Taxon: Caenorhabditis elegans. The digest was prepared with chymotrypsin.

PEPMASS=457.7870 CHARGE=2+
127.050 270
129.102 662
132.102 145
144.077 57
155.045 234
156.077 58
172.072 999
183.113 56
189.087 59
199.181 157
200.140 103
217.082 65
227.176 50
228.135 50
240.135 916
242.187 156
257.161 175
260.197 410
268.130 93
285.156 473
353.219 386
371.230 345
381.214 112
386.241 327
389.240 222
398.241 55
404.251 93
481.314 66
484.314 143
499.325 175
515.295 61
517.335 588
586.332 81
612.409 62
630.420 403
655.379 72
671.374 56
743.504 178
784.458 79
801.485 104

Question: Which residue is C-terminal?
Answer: Leucine or isoleucine [L/I].

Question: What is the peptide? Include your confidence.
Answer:
1) GNLIKEKL	0.99

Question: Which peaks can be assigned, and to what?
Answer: y1 132.10, a2 144.08, b2-NH3 155.05, b2 172.07, int(LI-CO) 199.18, int(NL-CO) 200.14, int(LI) 227.18, int(NL) 228.14, y2-H2O 242.19, a3 257.16, y2 260.20, b3-NH3 268.13, b3 285.16, y3-H2O 371.23, b4-NH3 381.21, int(KEK) 386.24, y3 389.24, b4 398.24, int(LIKE) 484.31, y4-H2O 499.33, y4 517.34, y5-H2O 612.41, y5 630.42, b6 655.38, y6 743.50

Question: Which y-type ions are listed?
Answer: y1, y2, y3, y4, y5 and y6.